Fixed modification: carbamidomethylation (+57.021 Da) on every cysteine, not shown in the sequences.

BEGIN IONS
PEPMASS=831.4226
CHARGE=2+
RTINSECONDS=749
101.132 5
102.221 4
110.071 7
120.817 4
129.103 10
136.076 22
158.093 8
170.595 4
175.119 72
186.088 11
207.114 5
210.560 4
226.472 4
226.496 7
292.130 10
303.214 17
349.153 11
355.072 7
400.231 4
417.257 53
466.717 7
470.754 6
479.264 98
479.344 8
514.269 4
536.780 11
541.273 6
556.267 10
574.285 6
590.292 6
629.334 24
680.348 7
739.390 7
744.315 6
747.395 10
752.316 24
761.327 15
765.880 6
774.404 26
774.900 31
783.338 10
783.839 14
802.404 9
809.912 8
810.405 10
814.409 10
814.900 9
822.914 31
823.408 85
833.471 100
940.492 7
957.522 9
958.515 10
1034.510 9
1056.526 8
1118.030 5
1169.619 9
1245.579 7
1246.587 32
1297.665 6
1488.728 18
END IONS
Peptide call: NAYQLDTARPDNKR
Confidence in the match: 99%
Modified residues: none; Share of listed intensity explained: 48%; Cleavages seen: 9 of 13; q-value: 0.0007; From protein: Protein DIA2 (DIA2, Q08496); Protein's organism: Saccharomyces cerevisiae; Observed mass: 1660.831 Da; Order taken from the database: Q4-L5, T7-R9, P10-D11
Peak identities: 479.264 [y8++]; 175.119 [y1+]; 417.257 [y3+]; 774.900 [y13++ iso1]; 822.914 [precursor-NH3++]; 774.404 [y13++]; 629.334 [y5+]; 136.076 [imm(Y)]; 303.214 [y2+]; 349.153 [b3+]; 536.780 [y9++]; 186.088 [b2+]; 292.130 [internal-YQ]; 957.522 [y8+]; 158.093 [a2+]; 1245.579 [b11+]; 940.492 [y8-NH3+]; 470.754 [y8-NH3++]; 765.880 [y13-NH3++]; 590.292 [b5+]; 514.269 [y4-H2O+]; 400.231 [y3-NH3+]

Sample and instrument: Sampled organism(s): Saccharomyces cerevisiae. Sample details: strain: W303 background; material: cell extract immunoprecipitate; time: mid S-phase; extract: IgG immunoprecipitation, gel lane cut into 40 slices. Digestion was done with trypsin. Instrument: Orbitrap Exploris 480.